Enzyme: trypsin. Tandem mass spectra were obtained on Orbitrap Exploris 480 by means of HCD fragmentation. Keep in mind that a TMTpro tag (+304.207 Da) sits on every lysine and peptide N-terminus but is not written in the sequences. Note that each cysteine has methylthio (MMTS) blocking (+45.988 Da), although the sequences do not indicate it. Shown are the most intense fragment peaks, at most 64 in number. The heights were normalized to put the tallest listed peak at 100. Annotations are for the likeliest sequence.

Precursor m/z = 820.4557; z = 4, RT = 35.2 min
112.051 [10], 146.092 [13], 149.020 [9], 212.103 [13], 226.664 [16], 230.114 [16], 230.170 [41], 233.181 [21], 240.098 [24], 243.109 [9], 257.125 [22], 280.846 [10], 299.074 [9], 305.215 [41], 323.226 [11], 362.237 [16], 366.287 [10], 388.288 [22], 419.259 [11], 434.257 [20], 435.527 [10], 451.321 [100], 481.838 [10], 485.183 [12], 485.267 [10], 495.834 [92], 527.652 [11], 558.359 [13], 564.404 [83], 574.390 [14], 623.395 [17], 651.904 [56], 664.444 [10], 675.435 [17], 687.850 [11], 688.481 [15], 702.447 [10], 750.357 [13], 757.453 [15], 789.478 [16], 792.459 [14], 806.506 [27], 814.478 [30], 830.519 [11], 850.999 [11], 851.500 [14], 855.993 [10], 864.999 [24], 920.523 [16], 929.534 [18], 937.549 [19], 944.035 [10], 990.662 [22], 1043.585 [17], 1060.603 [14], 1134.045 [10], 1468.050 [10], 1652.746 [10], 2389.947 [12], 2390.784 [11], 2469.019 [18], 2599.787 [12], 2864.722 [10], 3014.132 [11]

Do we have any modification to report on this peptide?
Modifications to report: none.

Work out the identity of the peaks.
451.32 y1 +K | 564.40 y2 +L | 806.51 y4 +NQ | 937.55 y5 +M | 362.24 b1 +G | 558.36 b3 +PV | 990.66 b4 +K | 495.83 b4^2+ | 623.40 b7^2+ +PTG | 651.90 b8^2+ +G | 757.45 b11^2+ +PGG | 814.48 b13^2+ +GG | 865.00 b14^2+ +T | 1043.59 b17^2+ +QTQ | 675.44 y3-NH3 | 789.48 y4-NH3 | 920.52 y5-NH3 | 855.99 b14-H2O^2+ | 212.10 int GGP | 230.11 int TQ | 243.11 int NQ | 257.13 int QQ | 305.22 tag ion

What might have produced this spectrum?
{"GPVKPTGGPGGGGTQTQQQMNQLK": 0.99}

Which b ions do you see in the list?
b1, b3, b4, b7, b8, b11, b13, b14 and b17.